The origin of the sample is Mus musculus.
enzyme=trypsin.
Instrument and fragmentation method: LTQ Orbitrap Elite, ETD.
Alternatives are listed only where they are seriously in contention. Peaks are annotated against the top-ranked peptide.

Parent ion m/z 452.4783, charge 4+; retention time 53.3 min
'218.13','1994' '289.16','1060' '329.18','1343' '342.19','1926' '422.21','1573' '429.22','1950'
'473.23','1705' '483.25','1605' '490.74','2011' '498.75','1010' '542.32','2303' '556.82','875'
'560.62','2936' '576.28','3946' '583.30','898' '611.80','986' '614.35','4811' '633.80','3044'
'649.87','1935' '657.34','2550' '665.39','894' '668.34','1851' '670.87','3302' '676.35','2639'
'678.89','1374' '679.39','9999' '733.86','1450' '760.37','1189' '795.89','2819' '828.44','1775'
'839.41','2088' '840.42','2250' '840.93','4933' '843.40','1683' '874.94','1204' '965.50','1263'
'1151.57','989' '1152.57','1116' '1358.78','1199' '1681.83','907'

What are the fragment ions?
z2+ 218.13, z3+ 289.16, z6++ 329.18, c3+ 342.19, z8++ 422.21, c4+ 473.23, c8++ 483.25, z9++ 490.74, z5+ 542.32, z15+++ 560.62, c10++ 576.28, z11++ 611.80, c11++ 633.80, z6+ 657.34, z12++ 668.34, z13++ 733.86, c13++ 760.37, c14++ 795.89, c7+ 828.44, c15++ 839.41, z15++ 840.42, z8+ 843.40, c8+ 965.50, c10+ 1151.57, c10+ isotope 1152.57

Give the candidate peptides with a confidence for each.
[-17.0265]-QRGMIIEHEGDRPASK
Chance of being right: 99%